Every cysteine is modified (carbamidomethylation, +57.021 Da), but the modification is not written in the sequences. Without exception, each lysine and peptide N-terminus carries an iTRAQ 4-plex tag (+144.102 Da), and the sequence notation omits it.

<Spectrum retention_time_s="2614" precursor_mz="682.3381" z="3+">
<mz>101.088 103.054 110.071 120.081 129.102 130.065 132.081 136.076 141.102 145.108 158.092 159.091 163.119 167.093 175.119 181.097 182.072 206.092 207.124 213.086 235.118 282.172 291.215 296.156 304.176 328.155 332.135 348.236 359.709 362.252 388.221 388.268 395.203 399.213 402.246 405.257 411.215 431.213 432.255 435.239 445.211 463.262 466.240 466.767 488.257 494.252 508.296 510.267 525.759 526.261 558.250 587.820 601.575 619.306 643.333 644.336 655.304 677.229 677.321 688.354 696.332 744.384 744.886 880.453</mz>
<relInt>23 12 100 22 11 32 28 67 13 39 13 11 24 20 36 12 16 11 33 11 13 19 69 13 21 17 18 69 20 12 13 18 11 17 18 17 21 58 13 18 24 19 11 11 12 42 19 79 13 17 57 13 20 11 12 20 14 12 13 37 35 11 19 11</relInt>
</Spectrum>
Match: HEM(+15.99)PPHIYAIADTAYR (near certain)
Modifications: oxidation on M3 | Molecular formula: C89[13C]3H137N24[15N]O26S | Matched intensity: 42% | Backbone bonds with an ion: 9 of 15 | Order not fixed by the main ion series: P5-H6, I7-Y8, A9-I10, A11-D12, T13-Y15
Peak annotations: H immonium (110.071) | Y immonium (136.076) | intact tag (145.108) | y1-NH3 (158.092) | y1 (175.119) | b1 (282.172) | b4(2+) (328.155) | b2 (411.215) | b6(2+) (445.211) | b3-CH4SO (494.252) | y4 (510.267) | b3 (558.250) | b4 (655.304) | b5-CH4SO (688.354) | y6 (696.332) | y13(2+) (744.384) | y13(2+) M+1 (744.886) | y8 (880.453)

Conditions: organism=Homo sapiens. Recorded for this sample: material: brain vessel tissue; groups in itraq mix: control and three intracranial aneurysm subgroups (pooled). Cleavage enzyme: trypsin. The spectra come from LTQ Orbitrap, and fragmentation was by HCD.